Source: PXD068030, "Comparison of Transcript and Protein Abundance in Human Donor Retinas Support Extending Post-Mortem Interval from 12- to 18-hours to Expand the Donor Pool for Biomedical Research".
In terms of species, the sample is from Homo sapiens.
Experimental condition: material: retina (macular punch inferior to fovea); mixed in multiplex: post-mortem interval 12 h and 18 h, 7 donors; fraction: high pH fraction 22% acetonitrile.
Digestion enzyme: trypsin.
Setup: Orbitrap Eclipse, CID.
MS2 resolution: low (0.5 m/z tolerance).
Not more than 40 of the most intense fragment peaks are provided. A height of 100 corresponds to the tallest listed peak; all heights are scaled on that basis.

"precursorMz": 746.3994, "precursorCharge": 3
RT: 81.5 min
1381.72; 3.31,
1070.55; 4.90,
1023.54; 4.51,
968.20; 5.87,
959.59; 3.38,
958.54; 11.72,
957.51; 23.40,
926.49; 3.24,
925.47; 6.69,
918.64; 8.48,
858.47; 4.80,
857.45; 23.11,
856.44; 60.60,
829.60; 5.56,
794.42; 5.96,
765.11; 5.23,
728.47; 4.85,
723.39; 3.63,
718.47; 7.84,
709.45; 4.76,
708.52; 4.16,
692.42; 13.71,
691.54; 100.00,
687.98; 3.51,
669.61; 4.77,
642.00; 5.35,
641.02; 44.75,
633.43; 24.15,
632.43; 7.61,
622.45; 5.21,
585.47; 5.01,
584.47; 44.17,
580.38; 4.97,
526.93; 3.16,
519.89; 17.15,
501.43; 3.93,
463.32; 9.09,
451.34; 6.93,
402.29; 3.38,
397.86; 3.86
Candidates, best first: {"(+304.21)-SAPYAMLELTPEEVVQR": "99%"}
PTMs: a TMTpro tag on the N-terminus
Elemental formula: C93[13C]7H162N22[15N]2O31S
Monoisotopic mass: 2236.1734 Da
Matched intensity: 75%
Backbone bonds with an ion: 11 of 16
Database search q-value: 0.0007
Protein match: Retinal guanylyl cyclase 1 (GUCY2D, Q02846)
Location: 743-759
Taxon: Homo sapiens
Observed mass: 2236.176 Da
Interpreted peaks: 402.29 is y3, 463.32 is b2, 501.43 is y4, 519.89 is b7++, 526.93 is y9-H2O++, 584.47 is b8++, 641.02 is b9++, 691.54 is b10++, 723.39 is b4, 794.42 is b5, 856.44 is y7, 857.45 is y7 iso1, 918.64 is b14++, 925.47 is b6, 926.49 is b6 iso1, 957.51 is y8, 958.54 is y8 iso1, 968.20 is b15++, 1070.55 is y9, 1381.72 is b10